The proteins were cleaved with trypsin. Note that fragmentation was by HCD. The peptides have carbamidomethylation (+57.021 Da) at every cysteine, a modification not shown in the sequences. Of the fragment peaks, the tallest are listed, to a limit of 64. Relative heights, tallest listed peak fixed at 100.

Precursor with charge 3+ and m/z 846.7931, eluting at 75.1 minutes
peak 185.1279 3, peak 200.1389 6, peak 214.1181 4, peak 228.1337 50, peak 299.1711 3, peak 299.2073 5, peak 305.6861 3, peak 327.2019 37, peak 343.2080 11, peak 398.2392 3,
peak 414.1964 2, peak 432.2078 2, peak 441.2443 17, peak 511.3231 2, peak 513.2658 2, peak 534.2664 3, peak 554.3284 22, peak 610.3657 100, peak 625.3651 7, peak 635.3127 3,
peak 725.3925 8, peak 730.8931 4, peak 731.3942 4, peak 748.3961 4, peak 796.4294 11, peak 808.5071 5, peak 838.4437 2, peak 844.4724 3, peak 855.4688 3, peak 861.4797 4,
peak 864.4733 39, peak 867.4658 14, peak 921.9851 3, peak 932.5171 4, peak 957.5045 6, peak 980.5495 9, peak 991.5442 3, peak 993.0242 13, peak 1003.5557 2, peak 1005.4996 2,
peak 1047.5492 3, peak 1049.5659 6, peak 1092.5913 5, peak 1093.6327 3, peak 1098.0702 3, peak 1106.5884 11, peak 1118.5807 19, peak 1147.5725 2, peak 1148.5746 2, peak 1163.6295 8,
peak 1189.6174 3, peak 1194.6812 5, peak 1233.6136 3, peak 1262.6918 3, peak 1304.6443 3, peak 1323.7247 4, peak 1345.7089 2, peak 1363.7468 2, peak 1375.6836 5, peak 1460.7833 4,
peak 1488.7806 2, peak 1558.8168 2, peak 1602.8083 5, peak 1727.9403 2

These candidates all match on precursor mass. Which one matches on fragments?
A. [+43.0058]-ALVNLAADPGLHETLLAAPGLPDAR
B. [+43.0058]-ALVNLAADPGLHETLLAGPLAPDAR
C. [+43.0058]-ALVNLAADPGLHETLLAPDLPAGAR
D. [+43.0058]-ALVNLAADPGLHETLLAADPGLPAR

D
Matched ions (b and y): 22 for A, 21 for B, 22 for C and 25 for D.

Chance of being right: 99%
Annotated peaks: y3 at 343.2080; y6 at 610.3657; y6^2 at 305.6861; y7 at 725.3925; y8 at 796.4294; y9 at 867.4658; y10 at 980.5495; y11 at 1093.6327; y12 at 1194.6812; y13 at 1323.7247; y14 at 1460.7833; y14^2 at 730.8931; y17 at 1727.9403; y17^2 at 864.4733; y18^2 at 921.9851; y19^2 at 957.5045; y20^2 at 993.0242; y21^2 at 1049.5659; y22^2 at 1106.5884; b2 at 228.1337; b3 at 327.2019; b4 at 441.2443; b5 at 554.3284; b6 at 625.3651; b15 at 1558.8168; y17-18^2 at 855.4688; y22-17^2 at 1098.0702; a2 at 200.1389; a3 at 299.2073; internal LA at 185.1279; internal VN at 214.1181; internal NLA at 299.1711; internal VNLA at 398.2392; internal PGLHE at 534.2664; internal PGLHET at 635.3127; y14^2 M+1 at 731.3942